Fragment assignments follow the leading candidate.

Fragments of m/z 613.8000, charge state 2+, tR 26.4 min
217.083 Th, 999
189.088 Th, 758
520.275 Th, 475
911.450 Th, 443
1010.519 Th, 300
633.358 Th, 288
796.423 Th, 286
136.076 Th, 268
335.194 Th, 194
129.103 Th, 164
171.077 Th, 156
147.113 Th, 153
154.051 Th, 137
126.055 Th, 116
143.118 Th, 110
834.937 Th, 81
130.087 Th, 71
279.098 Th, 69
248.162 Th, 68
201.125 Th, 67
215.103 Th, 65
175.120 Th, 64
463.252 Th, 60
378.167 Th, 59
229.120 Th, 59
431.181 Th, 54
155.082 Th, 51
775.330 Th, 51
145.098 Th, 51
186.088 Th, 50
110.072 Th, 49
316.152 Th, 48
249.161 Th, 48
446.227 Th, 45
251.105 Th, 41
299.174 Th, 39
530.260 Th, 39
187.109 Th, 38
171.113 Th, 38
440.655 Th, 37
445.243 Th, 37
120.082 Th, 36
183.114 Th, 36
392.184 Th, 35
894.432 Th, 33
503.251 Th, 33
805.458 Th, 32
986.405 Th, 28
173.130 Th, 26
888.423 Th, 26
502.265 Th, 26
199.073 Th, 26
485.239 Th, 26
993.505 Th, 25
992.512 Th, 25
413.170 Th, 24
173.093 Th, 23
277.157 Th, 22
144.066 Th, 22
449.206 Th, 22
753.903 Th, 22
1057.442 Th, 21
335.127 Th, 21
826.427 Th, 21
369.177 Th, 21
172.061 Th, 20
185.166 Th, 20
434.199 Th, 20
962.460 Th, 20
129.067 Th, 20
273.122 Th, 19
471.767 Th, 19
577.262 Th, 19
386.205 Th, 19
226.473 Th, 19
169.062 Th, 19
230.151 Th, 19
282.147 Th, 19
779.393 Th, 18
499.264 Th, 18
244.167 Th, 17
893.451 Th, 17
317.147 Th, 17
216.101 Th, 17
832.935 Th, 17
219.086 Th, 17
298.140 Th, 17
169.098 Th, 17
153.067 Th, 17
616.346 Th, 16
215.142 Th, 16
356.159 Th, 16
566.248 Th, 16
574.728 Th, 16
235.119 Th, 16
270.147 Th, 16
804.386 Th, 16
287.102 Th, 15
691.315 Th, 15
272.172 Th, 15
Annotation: 129.10 y1-H2O; 130.09 y1-NH3; 136.08 imm(Y); 143.12 internal LG-CO; 147.11 y1; 171.11 internal LG; 186.09 internal GQ; 187.11 internal VD-CO; 189.09 a2; 199.07 b2-H2O; 201.13 internal EV-CO; 215.10 internal VD; 216.10 internal QS; 217.08 b2; 229.12 internal EV; 230.15 y2-H2O; 248.16 y2; 249.16 internal YL-CO; 251.11 internal DY-CO; 273.12 internal GQS; 277.16 internal YL; 279.10 internal DY; 298.14 b3-H2O; 299.17 internal LGQ; 316.15 b3; 317.15 internal QST; 335.19 y3; 378.17 internal VDY; 386.21 internal LGQS; 392.18 internal DYL; 413.17 b4-H2O; 431.18 b4; 445.24 y4-H2O; 446.23 y4-NH3; 449.21 internal DYLG; 463.25 y4; 502.27 y5-H2O; 503.25 y5-NH3; 520.28 y5; 633.36 y6; 779.39 y7-NH3; 796.42 y7; 894.43 y8-NH3; 911.45 y8; 992.51 y9-H2O; 1010.52 y9
Hits:
1) SEVDYLGQSTK (confidence 0.99)
Modified residues: none | Calculated monoisotopic mass: 1225.5826 Da | Precursor mass error: +2.3 ppm | Share of listed intensity explained: 77% | Bonds covered: 9 of 10 | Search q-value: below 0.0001 | Stretches of unproven order: S1-E2

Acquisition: Proteolytic enzyme: trypsin. Fragmentation: HCD.